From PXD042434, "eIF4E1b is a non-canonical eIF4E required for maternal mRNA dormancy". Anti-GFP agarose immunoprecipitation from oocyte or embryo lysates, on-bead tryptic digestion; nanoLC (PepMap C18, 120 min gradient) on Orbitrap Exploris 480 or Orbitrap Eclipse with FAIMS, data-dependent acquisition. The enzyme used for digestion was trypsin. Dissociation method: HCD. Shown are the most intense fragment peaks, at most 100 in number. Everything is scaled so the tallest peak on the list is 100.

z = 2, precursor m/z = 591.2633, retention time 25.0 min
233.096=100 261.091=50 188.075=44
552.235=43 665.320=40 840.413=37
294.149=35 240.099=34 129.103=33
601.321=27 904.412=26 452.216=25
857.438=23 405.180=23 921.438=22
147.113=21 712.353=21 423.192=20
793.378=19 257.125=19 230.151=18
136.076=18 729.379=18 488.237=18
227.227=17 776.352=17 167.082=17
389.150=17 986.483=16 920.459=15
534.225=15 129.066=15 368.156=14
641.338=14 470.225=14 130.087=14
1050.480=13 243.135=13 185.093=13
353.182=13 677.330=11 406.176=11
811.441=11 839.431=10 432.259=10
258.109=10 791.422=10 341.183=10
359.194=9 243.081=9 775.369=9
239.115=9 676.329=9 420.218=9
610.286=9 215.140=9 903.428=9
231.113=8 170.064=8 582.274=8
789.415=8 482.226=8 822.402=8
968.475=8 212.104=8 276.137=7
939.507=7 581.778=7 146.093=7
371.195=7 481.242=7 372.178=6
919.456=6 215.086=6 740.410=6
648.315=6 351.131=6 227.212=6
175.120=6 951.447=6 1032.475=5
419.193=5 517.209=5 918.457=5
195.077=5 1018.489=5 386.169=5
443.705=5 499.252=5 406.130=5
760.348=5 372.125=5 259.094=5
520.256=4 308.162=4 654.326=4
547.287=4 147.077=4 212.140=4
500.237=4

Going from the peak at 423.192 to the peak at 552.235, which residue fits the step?
Peak-to-peak difference 129.043; matches glutamate (E), residue mass 129.043.

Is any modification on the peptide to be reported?
Yes. Modification entry: oxidation on M8.

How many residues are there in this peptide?
Number of residues: 9.

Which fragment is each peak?
y1 +K (147.11); y2 +M(+15.99) (294.15); y3 +E (423.19); y4 +E (552.24); y5 +L (665.32); y6 +Q (793.38); y7 +Q (921.44); y8 +E (1050.48); b2 +ME (261.09); b3 +Q (389.15); b4 +Q (517.21); y1-H2O (129.10); y1-NH3 (130.09); y2-CH4SO (230.15); y2-H2O (276.14); y3-CH4SO (359.19); y3-H2O (405.18); y4-CH4SO (488.24); y4-H2O (534.23); y5-CH4SO (601.32); y6-CH4SO (729.38); y6-H2O (775.37); y6-NH3 (776.35); y7-CH4SO (857.44); y7-H2O (903.43); y7-NH3 (904.41); y7-H2O^2+ (452.22); y8-CH4SO (986.48); y8-H2O (1032.48); b2-H2O (243.08); b3-NH3 (372.13); a2 (233.10); int QLE-H2O (353.18); int EQQ-H2O (368.16); int QLE (371.20); int LEE (372.18); int EQQ (386.17); int EEM(+15.99) (406.13); int EQQL (499.25); int QLEE (500.24)

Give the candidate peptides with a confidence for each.
MEQQLEEM(+15.99)K [confident, 99%]

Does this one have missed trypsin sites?
It has none.

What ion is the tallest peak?
The ion observed at m/z 233.096 is a2. It represents the first 2 residues (ME), charge 1+, minus CO.

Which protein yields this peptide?
Myosin-9a isoform X1 (myh9a, A0A8M2BD16), residues 1534 to 1542; the same sequence is also encoded elsewhere (other genes: 1).